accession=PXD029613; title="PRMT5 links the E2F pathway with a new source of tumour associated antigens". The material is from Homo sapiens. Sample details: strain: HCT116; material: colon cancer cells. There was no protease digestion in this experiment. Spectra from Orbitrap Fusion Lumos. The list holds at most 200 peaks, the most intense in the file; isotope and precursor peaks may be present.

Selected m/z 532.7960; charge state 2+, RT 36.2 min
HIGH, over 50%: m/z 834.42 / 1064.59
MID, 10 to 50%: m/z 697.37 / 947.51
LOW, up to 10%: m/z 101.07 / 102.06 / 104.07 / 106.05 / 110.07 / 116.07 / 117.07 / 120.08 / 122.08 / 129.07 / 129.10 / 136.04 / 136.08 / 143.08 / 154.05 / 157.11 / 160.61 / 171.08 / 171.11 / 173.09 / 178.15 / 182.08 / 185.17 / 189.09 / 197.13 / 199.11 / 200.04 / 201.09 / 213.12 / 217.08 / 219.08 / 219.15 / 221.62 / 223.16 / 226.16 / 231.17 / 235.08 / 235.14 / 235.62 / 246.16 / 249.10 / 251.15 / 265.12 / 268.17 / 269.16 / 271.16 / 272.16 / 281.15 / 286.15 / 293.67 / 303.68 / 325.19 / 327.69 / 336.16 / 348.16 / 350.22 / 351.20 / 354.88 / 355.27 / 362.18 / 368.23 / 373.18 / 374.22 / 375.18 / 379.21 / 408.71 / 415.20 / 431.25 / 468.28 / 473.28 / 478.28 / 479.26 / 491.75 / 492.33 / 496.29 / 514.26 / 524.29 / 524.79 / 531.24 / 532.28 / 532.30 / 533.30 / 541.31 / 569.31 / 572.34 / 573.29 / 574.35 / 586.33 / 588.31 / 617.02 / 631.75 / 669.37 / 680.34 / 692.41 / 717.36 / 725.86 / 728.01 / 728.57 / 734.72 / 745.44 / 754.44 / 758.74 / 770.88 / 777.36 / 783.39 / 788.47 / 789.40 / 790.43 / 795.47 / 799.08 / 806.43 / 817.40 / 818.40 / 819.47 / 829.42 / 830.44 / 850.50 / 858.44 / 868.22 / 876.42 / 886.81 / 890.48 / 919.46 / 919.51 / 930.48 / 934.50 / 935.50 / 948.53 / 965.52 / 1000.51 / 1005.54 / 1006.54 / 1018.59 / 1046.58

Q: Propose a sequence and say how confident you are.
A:
* RESPVQHLV 0.99

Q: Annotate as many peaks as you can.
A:
101.07 → immonium Q
102.06 → immonium E
110.07 → immonium H
189.09 → internal ES-CO
197.13 → internal PV
217.08 → internal ES
223.16 → internal HL-CO
231.17 → y2
235.62 → b4²⁺
251.15 → internal HL
286.15 → b2
325.19 → internal PVQ
350.22 → y3-H2O
368.23 → y3
373.18 → b3
379.21 → internal QHL
408.71 → b7-H2O²⁺
478.28 → y4-H2O
479.26 → y4-NH3
496.29 → y4
524.29 → p-NH3²⁺
541.31 → a5
569.31 → b5
669.37 → a6
680.34 → b6-NH3
692.41 → y6
697.37 → b6
806.43 → a7
817.40 → b7-NH3
818.40 → b7-NH3+i
834.42 → b7
890.48 → y8-H2O
919.51 → a8
930.48 → b8-NH3
947.51 → b8
1064.59 → p
Likely also present: SM[+15.9949]LEDVQRA/2 at m/z 532.76, with b2 235.08, y2 246.16, b3 348.16, y3 374.22, y4 473.28, y5 588.31, y6 717.36, y7 830.44